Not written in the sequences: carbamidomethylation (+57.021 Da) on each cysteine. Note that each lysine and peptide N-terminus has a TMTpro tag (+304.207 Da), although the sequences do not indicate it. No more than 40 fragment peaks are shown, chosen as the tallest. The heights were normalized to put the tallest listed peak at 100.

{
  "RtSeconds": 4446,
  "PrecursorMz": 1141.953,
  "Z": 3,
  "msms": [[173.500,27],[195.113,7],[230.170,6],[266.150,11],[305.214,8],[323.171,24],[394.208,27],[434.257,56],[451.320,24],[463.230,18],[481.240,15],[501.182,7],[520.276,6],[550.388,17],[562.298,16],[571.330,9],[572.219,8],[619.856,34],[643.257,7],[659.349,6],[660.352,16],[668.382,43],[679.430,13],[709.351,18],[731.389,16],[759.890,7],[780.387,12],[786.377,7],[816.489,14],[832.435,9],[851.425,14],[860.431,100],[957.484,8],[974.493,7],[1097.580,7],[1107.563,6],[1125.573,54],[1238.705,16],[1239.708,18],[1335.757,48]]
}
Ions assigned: 451.320 -> y1 +K, 550.388 -> y2 +V, 679.430 -> y3 +E, 816.489 -> y4 +H, 571.330 -> y7(2+) +PVE, 1238.705 -> y8 +P, 619.856 -> y8(2+), 1335.757 -> y9 +P, 668.382 -> y9(2+), 434.257 -> b1 +E, 660.352 -> b3 +PE, 731.389 -> b4 +A, 860.431 -> b5 +E, 957.484 -> b6 +P, 1125.573 -> b8 +PA, 1107.563 -> b8-H2O, 832.435 -> a5, 1097.580 -> a8, 195.113 -> int PP, 266.150 -> int PPA, 323.171 -> int PPQ, 394.208 -> int APPQ, 463.230 -> int PVEH, 481.240 -> int PPQAS, 520.276 -> int PPPVE, 562.298 -> int PAPPQA, 305.214 -> whole tag, 1239.708 -> y8 isotope
Possible peptides: {"EPEAEPPAPPQASVEAALPPPVEHEVK": 0.90}
Intensity explained: 84%
Cleavages seen: 13 of 26
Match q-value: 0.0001
Taxon: Rattus norvegicus
Stretches of unproven order: P2-E3, P7-A8, P9-L18, P21-E23

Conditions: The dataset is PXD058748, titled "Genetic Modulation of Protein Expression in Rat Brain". Sample species: Rattus norvegicus. Recorded for this sample: material: whole brain. Digestion was done with trypsin. Recorded with HCD fragmentation (instrument: Orbitrap Fusion).